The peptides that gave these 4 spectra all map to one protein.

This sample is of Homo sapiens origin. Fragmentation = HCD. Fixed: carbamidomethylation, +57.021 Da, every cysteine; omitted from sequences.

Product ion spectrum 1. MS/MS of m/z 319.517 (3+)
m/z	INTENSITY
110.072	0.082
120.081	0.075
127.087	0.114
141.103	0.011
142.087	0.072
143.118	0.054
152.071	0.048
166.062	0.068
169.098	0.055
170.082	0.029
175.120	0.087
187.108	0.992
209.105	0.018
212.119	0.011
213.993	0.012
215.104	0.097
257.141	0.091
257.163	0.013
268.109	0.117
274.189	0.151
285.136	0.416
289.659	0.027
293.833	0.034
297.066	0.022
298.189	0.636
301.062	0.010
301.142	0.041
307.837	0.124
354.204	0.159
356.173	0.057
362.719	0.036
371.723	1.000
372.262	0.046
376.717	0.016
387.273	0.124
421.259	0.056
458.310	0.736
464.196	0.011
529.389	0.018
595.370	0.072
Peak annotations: y1 (175.120) | y2 (274.189) | y3 (387.273) | y4 (458.310) | y5 (595.370) | y5(2+) (298.189) | y6(2+) (371.723) | y7(2+) (421.259) | b2 (215.104) | y2-NH3 (257.163) | a2 (187.108) | internal-HA (209.105) | internal-FH-CO (257.141) | internal-FH (285.136) | internal-FHA (356.173) | Imm-H (110.072) | Imm-F (120.081)
Candidates:
  DVFHALVR: 99%

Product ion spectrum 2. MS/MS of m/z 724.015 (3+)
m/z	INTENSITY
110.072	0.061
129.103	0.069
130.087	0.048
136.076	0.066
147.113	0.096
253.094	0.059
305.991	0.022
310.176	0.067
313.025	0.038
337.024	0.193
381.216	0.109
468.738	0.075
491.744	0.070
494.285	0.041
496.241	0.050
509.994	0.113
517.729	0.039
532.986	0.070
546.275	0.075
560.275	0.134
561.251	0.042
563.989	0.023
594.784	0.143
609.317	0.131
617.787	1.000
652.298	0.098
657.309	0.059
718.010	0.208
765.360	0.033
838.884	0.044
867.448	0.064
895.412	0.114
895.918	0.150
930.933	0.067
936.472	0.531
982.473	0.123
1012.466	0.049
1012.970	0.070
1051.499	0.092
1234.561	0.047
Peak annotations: y1 (147.113) | y2 (310.176) | y3 (381.216) | y4 (496.241) | y8 (936.472) | y8(2+) (468.738) | y9 (1051.499) | y10(2+) (594.784) | y11(2+) (652.298) | y14(2+) (838.884) | b4 (494.285) | b7 (867.448) | b8 (982.473) | b8(2+) (491.744) | b9(2+) (560.275) | b10 (1234.561) | b10(2+) (617.787) | b15(2+) (895.412) | b16(2+) (930.933) | b17(2+) (1012.466) | y1-H2O (129.103) | y1-NH3 (130.087) | b11-H2O(2+) (657.309) | p-H2O(3+) (718.010) | internal-DH (253.094) | Imm-H (110.072) | Imm-Y (136.076) | b15(2+) M+1 (895.918) | b17(2+) M+1 (1012.970)
Candidates:
  ISHRFPEDHDPTIEDAYK: 99%

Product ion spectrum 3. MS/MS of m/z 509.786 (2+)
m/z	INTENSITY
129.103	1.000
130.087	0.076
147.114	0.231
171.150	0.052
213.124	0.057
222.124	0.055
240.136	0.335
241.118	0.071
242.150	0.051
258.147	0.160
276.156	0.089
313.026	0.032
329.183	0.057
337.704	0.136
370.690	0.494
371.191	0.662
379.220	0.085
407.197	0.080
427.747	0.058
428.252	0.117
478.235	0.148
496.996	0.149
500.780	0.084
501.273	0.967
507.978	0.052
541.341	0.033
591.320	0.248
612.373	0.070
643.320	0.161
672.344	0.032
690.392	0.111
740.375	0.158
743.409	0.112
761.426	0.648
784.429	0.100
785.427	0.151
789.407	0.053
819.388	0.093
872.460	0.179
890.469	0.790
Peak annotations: y1 (147.114) | y2 (276.156) | y3 (407.197) | y4 (478.235) | y5 (591.320) | y6 (690.392) | y7 (761.426) | y8 (890.469) | b2 (258.147) | b3 (329.183) | b4 (428.252) | b5 (541.341) | b6 (612.373) | b7 (743.409) | b8 (872.460) | y1-H2O (129.103) | y1-NH3 (130.087) | b2-H2O (240.136) | b2-NH3 (241.118) | p-H2O(2+) (500.780) | p-NH3(2+) (501.273)
Candidates:
  KEAVLAMEK: 99%

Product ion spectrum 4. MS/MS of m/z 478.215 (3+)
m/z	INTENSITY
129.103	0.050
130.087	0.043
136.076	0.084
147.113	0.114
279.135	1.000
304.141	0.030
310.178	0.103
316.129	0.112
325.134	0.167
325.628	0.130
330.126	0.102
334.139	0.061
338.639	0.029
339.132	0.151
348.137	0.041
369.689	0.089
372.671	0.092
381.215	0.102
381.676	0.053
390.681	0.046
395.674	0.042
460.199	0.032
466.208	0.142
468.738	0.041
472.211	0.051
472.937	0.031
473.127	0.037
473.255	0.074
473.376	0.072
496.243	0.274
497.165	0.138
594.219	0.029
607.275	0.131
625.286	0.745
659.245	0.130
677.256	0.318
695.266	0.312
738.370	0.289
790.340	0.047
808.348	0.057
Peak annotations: y1 (147.113) | y2 (310.178) | y3 (381.215) | y4 (496.243) | y5 (625.286) | y6 (738.370) | y6(2+) (369.689) | y8(2+) (468.738) | b4 (497.165) | b5 (594.219) | b6 (695.266) | b6(2+) (348.137) | b7 (808.348) | y1-H2O (129.103) | y1-NH3 (130.087) | y5-H2O (607.275) | y5-H2O(2+) (304.141) | b6-H2O (677.256) | b6-H2O(2+) (339.132) | b7-H2O (790.340) | b7-H2O(2+) (395.674) | b8-H2O(2+) (460.199) | p-H2O(3+) (472.211) | Imm-Y (136.076)
Candidates:
  EDHDPTIEDAYK: 99%

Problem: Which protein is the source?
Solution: GTP-binding protein Rit1 (RIT1, Q92963).

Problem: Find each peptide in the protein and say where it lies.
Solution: ISHRFPEDHDPTIEDAYK (42-59), EDHDPTIEDAYK (48-59), DVFHALVR (173-180), KEAVLAMEK (187-195).

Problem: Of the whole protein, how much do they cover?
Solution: The peptides include 35 of the 219 residues of the protein (16%).